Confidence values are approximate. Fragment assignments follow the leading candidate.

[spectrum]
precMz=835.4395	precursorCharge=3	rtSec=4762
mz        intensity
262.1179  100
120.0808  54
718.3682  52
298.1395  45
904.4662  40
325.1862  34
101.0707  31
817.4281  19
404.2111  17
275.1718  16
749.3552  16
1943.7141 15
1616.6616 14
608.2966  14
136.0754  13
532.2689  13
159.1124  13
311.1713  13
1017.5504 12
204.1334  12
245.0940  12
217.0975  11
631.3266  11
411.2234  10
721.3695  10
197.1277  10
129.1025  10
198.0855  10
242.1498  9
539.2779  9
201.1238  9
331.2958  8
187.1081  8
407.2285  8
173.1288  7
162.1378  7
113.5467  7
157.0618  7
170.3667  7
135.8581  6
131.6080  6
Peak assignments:
101.0707,imm(Q)
120.0808,imm(F)
129.1025,y1-H2O
136.0754,imm(Y)
173.1288,internal SI-CO
187.1081,y2-NH3
197.1277,internal PV
201.1238,internal SI
204.1334,y2
242.1498,internal LQ
262.1179,b2
275.1718,y3
298.1395,internal PAE
325.1862,internal PVQ
404.2111,y4
411.2234,internal PAEL
532.2689,y5
539.2779,internal PAELQ
718.3682,y7
749.3552,b6
817.4281,y8
904.4662,y9
1017.5504,y10
Putative peptide: FNYPVQPAELQSILSVSVQEAGK
P(correct): 90%
PTMs: none | Monoisotopic mass: 2503.2959 Da | Error: +0.3 ppm | Bond coverage: 10 of 22 | Order not fixed by the main ion series: F1-N2, Y3-Q6, P7-I13, S17-V18, G22-K23

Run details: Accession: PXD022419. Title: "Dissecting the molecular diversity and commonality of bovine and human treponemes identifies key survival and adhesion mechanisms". The sample: material: cell pellet. The proteins had been digested by trypsin. Source instrument: Q Exactive.